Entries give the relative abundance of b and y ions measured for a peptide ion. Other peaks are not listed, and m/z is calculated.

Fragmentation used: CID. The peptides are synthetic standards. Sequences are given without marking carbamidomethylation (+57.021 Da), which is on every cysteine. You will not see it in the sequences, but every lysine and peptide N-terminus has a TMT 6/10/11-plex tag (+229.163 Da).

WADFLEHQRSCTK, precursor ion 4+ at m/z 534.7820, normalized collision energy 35
376.276 ... 7 <y1>
382.540 ... 32 <y7^3>
416.250 ... 1 <b1>
425.554 ... 4 <y8^3>
440.747 ... 8 <y5^2>
463.249 ... 10 <y9^3>
471.581 ... 3 <b9^3>
477.323 ... 5 <y2>
487.287 ... 4 <b2>
500.591 ... 4 <b10^3>
504.777 ... 23 <y6^2>
512.271 ... 100 <y10^3>
550.614 ... 2 <y11^3>
553.935 ... 2 <b11^3>
564.787 ... 9 <b7^2>
573.306 ... 63 <y7^2>
574.293 ... 11 <y12^3>
587.617 ... 1 <b12^3>
602.314 ... 43 <b3>
628.817 ... 15 <b8^2>
637.827 ... 59 <y8^2>
694.369 ... 12 <y9^2>
724.386 ... 3 <y4>
749.382 ... 26 <b4>
750.383 ... 12 <b10^2>
767.904 ... 3 <y10^2>
862.466 ... 8 <b5>
991.509 ... 8 <b6>

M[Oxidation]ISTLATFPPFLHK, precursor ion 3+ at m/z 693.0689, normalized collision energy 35
257.171 ... 2 <y2^2>
313.713 ... 2 <y3^2>
376.276 ... 8 <y1>
377.206 ... 2 <b1>
387.247 ... 3 <y4^2>
435.774 ... 6 <y5^2>
484.300 ... 100 <y6^2>
490.290 ... 2 <b2>
513.335 ... 12 <y2>
557.834 ... 4 <y7^2>
577.322 ... 1 <b3>
608.358 ... 2 <y8^2>
626.419 ... 4 <y3>
643.877 ... 1 <y9^2>
678.369 ... 3 <b4>
773.487 ... 3 <y4>
791.453 ... 4 <b5>
851.000 ... 2 <y13^2>
862.491 ... 4 <b6>
870.540 ... 15 <y5>
963.538 ... 7 <b7>
967.593 ... 23 <y6>
1110.607 ... 8 <b8>

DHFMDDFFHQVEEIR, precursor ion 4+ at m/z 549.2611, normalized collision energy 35
175.119 ... 7 <y1>
241.632 ... 10 <b2^2>
273.648 ... 2 <y4^2>
288.203 ... 57 <y2>
315.166 ... 32 <b3^2>
345.197 ... 9 <b1>
353.186 ... 1 <y8^3>
380.686 ... 13 <b4^2>
387.211 ... 4 <y6^2>
402.208 ... 7 <y9^3>
417.246 ... 11 <y3>
438.200 ... 26 <b5^2>
440.551 ... 3 <y10^3>
455.741 ... 21 <y7^2>
474.543 ... 27 <b9^3>
482.256 ... 96 <b2>
495.713 ... 38 <b6^2>
517.229 ... 100 <b10^3>
522.573 ... 18 <y12^3>
529.275 ... 79 <y8^2>
569.247 ... 26 <b7^2>
571.596 ... 25 <y13^3>
593.266 ... 28 <b12^3>
602.809 ... 28 <y9^2>
617.282 ... 6 <y14^3>
629.324 ... 20 <b3>
636.280 ... 65 <b13^3>
642.781 ... 18 <b8^2>
645.357 ... 44 <y5>
660.323 ... 31 <y10^2>
673.975 ... 8 <b14^3>
711.311 ... 29 <b9^2>
717.836 ... 100 <y11^2>
760.365 ... 4 <b4>
773.415 ... 22 <y6>
775.340 ... 23 <b10^2>
783.356 ... 90 <y12^2>
824.874 ... 10 <b11^2>
856.891 ... 5 <y13^2>
889.396 ... 8 <b12^2>
910.474 ... 6 <y7>
953.917 ... 3 <b13^2>
990.419 ... 1 <b6>
1057.542 ... 1 <y8>
1137.487 ... 2 <b7>
1284.556 ... 3 <b8>

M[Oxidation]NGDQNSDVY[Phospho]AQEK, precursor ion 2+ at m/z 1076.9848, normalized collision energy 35
376.276 ... 26 <y1>
377.206 ... 9 <b1>
491.249 ... 4 <b2>
505.318 ... 16 <y2>
548.270 ... 4 <b3>
581.273 ... 1 <y7^2>
624.789 ... 1 <y8^2>
633.377 ... 10 <y3>
663.297 ... 71 <b4>
704.414 ... 20 <y4>
791.356 ... 14 <b5>
831.864 ... 1 <y12^2>
888.886 ... 3 <y13^2>
905.398 ... 18 <b6>
947.444 ... 32 <y5>
992.430 ... 9 <b7>
1046.512 ... 100 <y6>
1107.457 ... 41 <b8>
1161.539 ... 15 <y7>
1206.526 ... 18 <b9>
1248.571 ... 23 <y8>
1362.614 ... 12 <y9>
1449.556 ... 9 <b10>
1490.673 ... 5 <y10>
1520.593 ... 5 <b11>
1605.699 ... 3 <y11>
1648.651 ... 6 <b12>
1662.721 ... 7 <y12>
1776.764 ... 8 <y13>
1777.694 ... 16 <b13>

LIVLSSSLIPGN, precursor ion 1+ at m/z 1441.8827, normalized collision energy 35
456.338 ... 1 <b2>
555.407 ... 3 <b3>
668.491 ... 5 <b4>
755.523 ... 4 <b5>
842.555 ... 4 <b6>
929.587 ... 8 <b7>
1042.671 ... 23 <b8>
1155.755 ... 100 <b9>

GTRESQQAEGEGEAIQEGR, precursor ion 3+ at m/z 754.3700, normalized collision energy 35
232.140 ... 14 <y2>
272.674 ... 3 <b3^2>
287.192 ... 2 <b1>
337.185 ... 5 <y6^2>
361.183 ... 6 <y3>
380.711 ... 4 <b5^2>
388.239 ... 3 <b2>
401.706 ... 1 <y7^2>
444.740 ... 12 <b6^2>
489.242 ... 20 <y4>
494.738 ... 21 <y9^2>
508.770 ... 42 <b7^2>
523.249 ... 2 <y10^2>
544.340 ... 44 <b3>
587.770 ... 2 <y11^2>
602.326 ... 20 <y5>
608.810 ... 82 <b9^2>
623.289 ... 4 <y12^2>
637.320 ... 35 <b10^2>
673.363 ... 65 <y6>
687.318 ... 17 <y13^2>
701.842 ... 100 <b11^2>
730.352 ... 32 <b12^2>
760.415 ... 3 <b5>
794.864 ... 68 <y15^2>
802.405 ... 11 <y7>
830.392 ... 64 <b14^2>
859.427 ... 77 <y8>
886.934 ... 28 <b15^2>
888.474 ... 10 <b6>
937.435 ... 8 <y17^2>
950.964 ... 40 <b16^2>
987.959 ... 4 <y18^2>
988.469 ... 18 <y9>
1015.485 ... 64 <b17^2>
1016.532 ... 31 <b7>
1043.996 ... 22 <b18^2>
1045.491 ... 91 <y10>
1087.569 ... 8 <b8>
1174.533 ... 23 <y11>
1216.612 ... 7 <b9>
1245.571 ... 19 <y12>
1273.633 ... 2 <b10>
1373.629 ... 3 <y13>
1402.676 ... 3 <b11>
1501.688 ... 1 <y14>
1588.720 ... 6 <y15>
1659.777 ... 1 <b14>
1717.762 ... 1 <y16>
1772.861 ... 1 <b15>

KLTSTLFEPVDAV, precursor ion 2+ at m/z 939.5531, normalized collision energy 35
500.271 ... 14 <y5>
551.865 ... 13 <b6^2>
587.428 ... 3 <b1>
625.400 ... 17 <b7^2>
629.314 ... 2 <y6>
689.921 ... 78 <b8^2>
700.512 ... 2 <b2>
738.447 ... 25 <b9^2>
787.982 ... 19 <b10^2>
801.560 ... 2 <b3>
845.495 ... 100 <b11^2>
881.014 ... 48 <b12^2>
888.592 ... 2 <b4>
889.467 ... 3 <y8>
989.640 ... 4 <b5>
990.514 ... 2 <y9>
1102.724 ... 12 <b6>
1249.792 ... 17 <b7>
1378.835 ... 51 <b8>

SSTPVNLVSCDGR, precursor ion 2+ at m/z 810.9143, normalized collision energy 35
232.140 ... 25 <y2>
317.202 ... 12 <b1>
404.234 ... 19 <b2>
460.716 ... 12 <y8^2>
505.282 ... 44 <b3>
507.198 ... 6 <y4>
594.230 ... 25 <y5>
609.301 ... 12 <y11^2>
693.298 ... 12 <y6>
701.403 ... 25 <b5>
815.446 ... 12 <b6>
920.425 ... 25 <y8>
928.530 ... 38 <b7>
1019.494 ... 6 <y9>
1027.599 ... 50 <b8>
1114.631 ... 6 <b9>
1116.547 ... 81 <y10>
1217.594 ... 12 <y11>
1304.626 ... 19 <y12>
1389.688 ... 100 <b11>
1446.710 ... 6 <b12>

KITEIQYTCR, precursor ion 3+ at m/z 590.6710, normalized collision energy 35
175.119 ... 4 <y1>
294.218 ... 23 <b1^2>
300.134 ... 1 <y4^2>
335.150 ... 5 <y2>
350.760 ... 25 <b2^2>
401.284 ... 43 <b3^2>
436.197 ... 9 <y3>
465.805 ... 100 <b4^2>
522.347 ... 47 <b5^2>
535.750 ... 1 <y8^2>
599.261 ... 24 <y4>
667.908 ... 32 <b7^2>
700.512 ... 7 <b2>
718.432 ... 36 <b8^2>
727.319 ... 35 <y5>
798.447 ... 35 <b9^2>
801.560 ... 3 <b3>
840.403 ... 37 <y6>
930.602 ... 9 <b4>
969.446 ... 16 <y7>
1043.687 ... 8 <b5>
1070.494 ... 20 <y8>
1171.745 ... 3 <b6>
1183.578 ... 11 <y9>

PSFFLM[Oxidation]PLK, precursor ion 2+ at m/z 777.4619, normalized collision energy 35
376.276 ... 37 <y1>
414.255 ... 16 <b2>
489.360 ... 2 <y2>
561.323 ... 51 <b3>
586.413 ... 100 <y3>
708.392 ... 53 <b4>
733.448 ... 23 <y4>
821.476 ... 63 <b5>
846.532 ... 21 <y5>
968.511 ... 56 <b6>
993.600 ... 28 <y6>
1065.564 ... 2 <b7>
1140.669 ... 14 <y7>
1178.648 ... 21 <b8>
1227.701 ... 2 <y8>

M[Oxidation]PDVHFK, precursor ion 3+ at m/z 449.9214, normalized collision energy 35
330.705 ... 14 <y3^2>
376.276 ... 9 <y1>
377.206 ... 3 <b1>
380.239 ... 100 <y4^2>
413.210 ... 13 <b5^2>
486.279 ... 2 <y6^2>
523.344 ... 36 <y2>
589.285 ... 37 <b3>
660.403 ... 1 <y3>
688.354 ... 7 <b4>

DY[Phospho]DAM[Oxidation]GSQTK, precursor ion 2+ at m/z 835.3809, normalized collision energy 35
345.197 ... 31 <b1>
375.221 ... 3 <y5^2>
376.276 ... 33 <y1>
477.323 ... 17 <y2>
484.258 ... 5 <y7^2>
541.771 ... 4 <y8^2>
588.227 ... 6 <b2>
605.382 ... 14 <y3>
663.286 ... 8 <y9^2>
692.414 ... 13 <y4>
703.254 ... 100 <b3>
749.435 ... 31 <y5>
774.291 ... 82 <b4>
896.471 ... 4 <y6>
921.326 ... 10 <b5>
967.508 ... 56 <y7>
978.348 ... 6 <b6>
1065.380 ... 4 <b7>
1082.535 ... 6 <y8>
1193.438 ... 6 <b8>
1294.486 ... 5 <b9>
1325.565 ... 14 <y9>

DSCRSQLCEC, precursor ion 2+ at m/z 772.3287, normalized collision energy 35
308.091 ... 2 <y2>
345.197 ... 22 <b1>
418.200 ... 3 <b5^2>
432.229 ... 4 <b2>
468.122 ... 12 <y3>
482.229 ... 11 <b6^2>
538.771 ... 10 <b7^2>
581.206 ... 2 <y4>
592.260 ... 5 <b3>
618.787 ... 32 <b8^2>
683.308 ... 100 <b9^2>
709.264 ... 2 <y5>
748.361 ... 11 <b4>
835.393 ... 5 <b5>
952.398 ... 5 <y7>
963.452 ... 7 <b6>
1076.536 ... 11 <b7>
1112.428 ... 5 <y8>
1199.460 ... 38 <y9>
1236.566 ... 2 <b8>
1365.609 ... 5 <b9>